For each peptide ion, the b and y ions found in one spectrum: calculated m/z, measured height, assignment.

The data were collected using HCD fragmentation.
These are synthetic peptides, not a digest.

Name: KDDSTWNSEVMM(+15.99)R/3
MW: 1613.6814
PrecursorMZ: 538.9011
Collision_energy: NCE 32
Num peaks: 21
175.119 25 y1
227.101 11 y3++
244.129 9 b2
276.635 9 y4++
322.154 21 y2
359.156 12 b3
367.161 8 b6++
384.673 2 y6++
424.183 6 b7++
446.188 9 b4
453.195 86 y3
467.699 9 b8++
547.236 45 b5
552.263 100 y4
681.306 36 y5
733.315 32 b6
768.338 35 y6
847.358 19 b7
882.381 13 y7
934.390 8 b8
1063.433 8 b9

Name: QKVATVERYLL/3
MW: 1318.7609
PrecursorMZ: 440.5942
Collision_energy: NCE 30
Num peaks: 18
132.102 50 y1
245.186 7 y2
257.161 2 b2
264.661 3 b5++
282.679 11 y4++
356.229 7 b3
427.266 3 b4
456.767 10 b8++
528.314 13 b5
538.298 15 b9++
564.350 25 y4
594.840 4 b10++
627.382 3 b6
693.393 100 y5
792.461 32 y6
893.509 10 y7
964.546 6 y8
1063.615 2 y9

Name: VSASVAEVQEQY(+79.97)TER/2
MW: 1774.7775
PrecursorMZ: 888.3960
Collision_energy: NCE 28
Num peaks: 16
175.119 9 y1
187.108 7 b2
258.145 5 b3
345.177 16 b4
405.209 5 y3
444.245 8 b5
644.325 5 b7
648.239 14 y4
716.311 5 y11++
776.297 16 y5
905.340 23 y6
1033.399 23 y7
1132.467 58 y8
1261.510 45 y9
1332.547 100 y10
1518.647 8 y12

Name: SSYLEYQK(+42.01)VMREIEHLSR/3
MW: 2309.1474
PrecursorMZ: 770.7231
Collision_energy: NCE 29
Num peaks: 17
175.071 6 b2
175.119 4 y1
338.135 16 b3
451.219 5 b4
512.294 9 y4
520.286 2 y8++
580.261 2 b5
585.806 6 y9++
635.340 6 y10++
641.337 2 y5
720.393 10 y11++
754.421 2 y6
784.422 25 y12++
865.954 63 y13++
930.475 100 y14++
987.017 57 y15++
1068.549 17 y16++

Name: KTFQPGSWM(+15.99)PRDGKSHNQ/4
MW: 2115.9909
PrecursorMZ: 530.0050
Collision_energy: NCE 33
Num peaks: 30
147.076 100 y1
230.150 7 b2
243.109 2 y4++
253.142 6 b4++
261.119 13 y2
301.668 2 b5++
330.179 2 b6++
335.667 17 y6++
346.841 1 y9+++
377.218 13 b3
398.178 5 y3
457.879 4 y11+++
471.231 5 y8++
485.210 7 y4
505.277 35 b4
519.757 35 y9++
538.248 40 y14+++
588.779 2 b10++
593.275 22 y10++
602.330 7 b5
657.648 2 b17+++
659.351 6 b6
670.327 6 y6
686.315 24 y11++
724.343 5 b12++
729.831 27 y12++
746.383 4 b7
758.341 28 y13++
806.868 24 y14++
1038.508 4 y9